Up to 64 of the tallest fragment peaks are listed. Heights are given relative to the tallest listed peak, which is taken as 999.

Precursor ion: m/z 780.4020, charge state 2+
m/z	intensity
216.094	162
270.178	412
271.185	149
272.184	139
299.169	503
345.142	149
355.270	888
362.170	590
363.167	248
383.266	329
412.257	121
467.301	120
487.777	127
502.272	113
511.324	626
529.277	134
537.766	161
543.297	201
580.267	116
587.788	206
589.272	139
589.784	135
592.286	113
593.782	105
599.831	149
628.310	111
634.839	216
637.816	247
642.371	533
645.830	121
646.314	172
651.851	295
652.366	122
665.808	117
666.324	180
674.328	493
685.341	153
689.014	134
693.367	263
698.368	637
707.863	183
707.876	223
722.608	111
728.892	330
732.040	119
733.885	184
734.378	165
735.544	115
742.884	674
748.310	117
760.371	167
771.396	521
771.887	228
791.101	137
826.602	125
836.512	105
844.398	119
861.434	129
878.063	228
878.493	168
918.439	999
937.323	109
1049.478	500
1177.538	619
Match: VIGLQMGTNRGASQAG
Probability correct: 99%
Modified residues: none; Chemical formula: C63H110N22O22S; Theoretical neutral mass: 1558.7886 Da; Cleavages seen: 8 of 15; Protein match: Transgelin-2 (Tagln2, Q9WVA4); Position in protein: 173-188; Organism: Mus musculus; Neutral mass: 1558.789 Da
Identified fragments: [(270.178, "b3"), (299.169, "internal-GLQ"), (345.142, "y4-NH3"), (355.270, "a4"), (362.170, "y4"), (383.266, "b4"), (412.257, "internal-IGLQ"), (511.324, "b5"), (580.267, "y12-H2O++"), (589.272, "y12++"), (599.831, "b12++"), (628.310, "y7-H2O"), (642.371, "b6"), (665.808, "y14-NH3++"), (674.328, "y14++"), (698.368, "b14-H2O++"), (733.885, "b15-H2O++"), (734.378, "b15-NH3++"), (742.884, "b15++"), (760.371, "y8"), (771.396, "precursor-H2O++"), (771.887, "precursor-NH3++"), (844.398, "y9-NH3"), (918.439, "y10"), (1049.478, "y11"), (1177.538, "y12")]

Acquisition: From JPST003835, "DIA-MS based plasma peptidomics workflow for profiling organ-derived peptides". The specimen is from Mus musculus. Sample conditions: material: kidney; extract: endogenous peptide extract. Protease: none. Instrument = timsTOF HT.